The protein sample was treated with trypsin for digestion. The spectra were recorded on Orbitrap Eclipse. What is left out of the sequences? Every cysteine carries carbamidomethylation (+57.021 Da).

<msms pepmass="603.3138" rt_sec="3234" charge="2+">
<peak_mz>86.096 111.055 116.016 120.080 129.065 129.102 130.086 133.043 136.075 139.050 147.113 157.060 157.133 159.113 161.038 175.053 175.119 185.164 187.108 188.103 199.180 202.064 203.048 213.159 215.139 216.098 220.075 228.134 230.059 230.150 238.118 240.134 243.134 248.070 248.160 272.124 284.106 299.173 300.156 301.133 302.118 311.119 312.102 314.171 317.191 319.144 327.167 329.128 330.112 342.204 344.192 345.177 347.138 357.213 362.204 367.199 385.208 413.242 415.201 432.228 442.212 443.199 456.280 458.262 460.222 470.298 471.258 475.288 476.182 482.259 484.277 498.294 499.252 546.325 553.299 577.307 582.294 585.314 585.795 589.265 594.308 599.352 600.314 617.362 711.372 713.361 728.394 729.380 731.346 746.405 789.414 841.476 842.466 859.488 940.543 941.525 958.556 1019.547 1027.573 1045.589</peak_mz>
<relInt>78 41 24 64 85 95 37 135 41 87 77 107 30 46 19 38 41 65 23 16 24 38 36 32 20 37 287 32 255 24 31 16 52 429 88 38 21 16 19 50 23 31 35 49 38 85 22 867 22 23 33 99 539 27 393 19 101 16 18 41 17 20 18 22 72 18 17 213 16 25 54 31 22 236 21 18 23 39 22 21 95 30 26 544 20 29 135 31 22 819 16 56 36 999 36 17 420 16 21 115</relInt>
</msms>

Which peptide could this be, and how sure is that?
  CSVLEAAINTK (near certain, 99%)

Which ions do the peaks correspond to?
86.096 → imm. L/I
129.102 → y1-H2O
130.086 → y1-NH3
133.043 → a1
147.113 → y1
159.113 → int. SV-CO
185.164 → int. VL-CO
187.108 → int. SV
188.103 → int. NT-CO
213.159 → int. VL
215.139 → int. LE-CO
216.098 → int. NT
220.075 → a2
228.134 → int. IN
230.059 → b2-H2O
230.150 → y2-H2O
243.134 → int. LE
248.070 → b2
248.160 → y2
272.124 → int. EAA
299.173 → int. AIN
314.171 → int. LEA
319.144 → a3
329.128 → b3-H2O
342.204 → int. VLE
344.192 → y3-H2O
345.177 → y3-NH3
347.138 → b3
362.204 → y3
385.208 → int. LEAA
413.242 → int. VLEA
432.228 → a4
442.212 → b4-H2O
458.262 → y4-NH3
460.222 → b4
475.288 → y4
546.325 → y5
589.265 → b5
594.308 → parent-H2O 2+
599.352 → y6-H2O
617.362 → y6
728.394 → y7-H2O
729.380 → y7-NH3
731.346 → b7
746.405 → y7
841.476 → y8-H2O
842.466 → y8-NH3
859.488 → y8
940.543 → y9-H2O
941.525 → y9-NH3
958.556 → y9
1027.573 → y10-H2O
1045.589 → y10

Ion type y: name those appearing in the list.
y1, y2, y3, y4, y5, y6, y7, y8, y9 and y10.

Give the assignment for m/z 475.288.
The annotation at m/z 475.288 is y4, which stands for the last 4 residues (INTK), charge 1+.

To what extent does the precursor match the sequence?
+0.7 ppm, based on a calculated m/z of 603.3134.

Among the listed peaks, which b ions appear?
b2, b3, b4, b5 and b7.